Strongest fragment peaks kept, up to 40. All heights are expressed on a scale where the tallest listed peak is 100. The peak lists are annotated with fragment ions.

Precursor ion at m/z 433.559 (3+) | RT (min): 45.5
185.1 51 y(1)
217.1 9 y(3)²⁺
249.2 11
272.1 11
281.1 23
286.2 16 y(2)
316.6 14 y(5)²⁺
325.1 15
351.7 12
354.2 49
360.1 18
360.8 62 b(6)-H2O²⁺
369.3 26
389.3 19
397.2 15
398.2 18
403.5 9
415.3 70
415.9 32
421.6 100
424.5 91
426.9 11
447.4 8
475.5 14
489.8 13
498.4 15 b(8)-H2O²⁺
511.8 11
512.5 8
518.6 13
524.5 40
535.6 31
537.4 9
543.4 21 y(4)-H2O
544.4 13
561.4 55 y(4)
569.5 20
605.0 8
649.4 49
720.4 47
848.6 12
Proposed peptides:
* ELR(+10.01)EEAQFTR(+10.01) (prob. 99%)
Formula: C42[13C]12H87N9[15N]8O19 | Explained intensity: 23% | Bond coverage: 5 of 9 | Protein match: Inosine-5'-monophosphate dehydrogenase (guaB, P65169) | Taxon: Staphylococcus aureus | Observed mass: 1297.655 Da

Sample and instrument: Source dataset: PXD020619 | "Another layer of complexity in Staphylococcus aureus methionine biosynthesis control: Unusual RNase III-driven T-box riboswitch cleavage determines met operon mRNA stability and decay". Sample species: Staphylococcus aureus subsp. aureus str. Newman. Proteins were proteolysed with trypsin. Method used for fragmentation: CID. Fragment masses are of low resolution, good to about 0.5 m/z.